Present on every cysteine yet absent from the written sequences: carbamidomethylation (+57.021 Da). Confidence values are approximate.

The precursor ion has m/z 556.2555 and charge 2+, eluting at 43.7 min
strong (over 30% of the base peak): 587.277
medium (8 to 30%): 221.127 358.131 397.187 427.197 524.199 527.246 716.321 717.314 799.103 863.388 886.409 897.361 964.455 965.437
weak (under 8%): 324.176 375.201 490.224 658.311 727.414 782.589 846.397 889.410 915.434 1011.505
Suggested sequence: FTFEPDAER, high
PTMs: none
Elemental formula: C50H70N12O17
Monoisotopic mass: 1110.4982 Da
Precursor error: -1.6 ppm
Precursor neutral mass: 1110.496 Da
Residues the ladder does not order: F1-T2, A7-R9
Assignments: 221.13 a2, 375.20 y3, 490.22 y4, 587.28 y5, 716.32 y6, 863.39 y7

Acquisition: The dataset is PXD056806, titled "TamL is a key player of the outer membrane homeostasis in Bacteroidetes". The sample material stems from Flavobacterium johnsoniae. Protease: trypsin. The peptides were measured on timsTOF Pro.